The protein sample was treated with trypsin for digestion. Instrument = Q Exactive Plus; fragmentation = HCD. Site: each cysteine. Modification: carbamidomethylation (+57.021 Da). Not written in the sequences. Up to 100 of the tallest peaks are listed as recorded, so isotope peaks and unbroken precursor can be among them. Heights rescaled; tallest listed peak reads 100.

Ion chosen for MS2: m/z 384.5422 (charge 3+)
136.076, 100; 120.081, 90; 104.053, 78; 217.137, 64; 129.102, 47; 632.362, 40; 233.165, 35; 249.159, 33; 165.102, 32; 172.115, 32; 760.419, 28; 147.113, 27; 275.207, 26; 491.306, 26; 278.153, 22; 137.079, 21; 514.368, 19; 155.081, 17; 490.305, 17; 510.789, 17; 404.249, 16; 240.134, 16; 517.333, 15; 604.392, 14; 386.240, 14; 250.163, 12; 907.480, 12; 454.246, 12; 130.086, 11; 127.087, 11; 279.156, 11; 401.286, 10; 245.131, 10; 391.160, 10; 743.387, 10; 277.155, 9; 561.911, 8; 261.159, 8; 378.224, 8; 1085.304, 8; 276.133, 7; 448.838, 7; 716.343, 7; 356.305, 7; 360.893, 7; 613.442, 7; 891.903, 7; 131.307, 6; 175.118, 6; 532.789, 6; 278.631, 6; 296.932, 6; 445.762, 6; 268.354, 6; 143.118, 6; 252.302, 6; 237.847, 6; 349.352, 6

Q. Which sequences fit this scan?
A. MLFQDLEKK, probability 99%

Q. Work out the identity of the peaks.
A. 120.081 imm F, 104.053 imm M, 217.137 a2, 129.102 y1-H2O, 632.362 y5, 233.165 internal-LF-CO, 760.419 y6, 147.113 y1, 275.207 y2, 510.789 y8 2+, 404.249 y3, 517.333 y4, 386.240 y3-H2O, 907.480 y7, 454.246 y7 2+, 130.086 y1-NH3, 245.131 b2, 391.160 internal-FQD, 743.387 y6-NH3, 261.159 internal-LF, 276.133 internal-FQ

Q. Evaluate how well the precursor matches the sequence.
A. Calculated m/z 384.5425 implies an error of -0.7 ppm.

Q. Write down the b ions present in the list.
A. b2.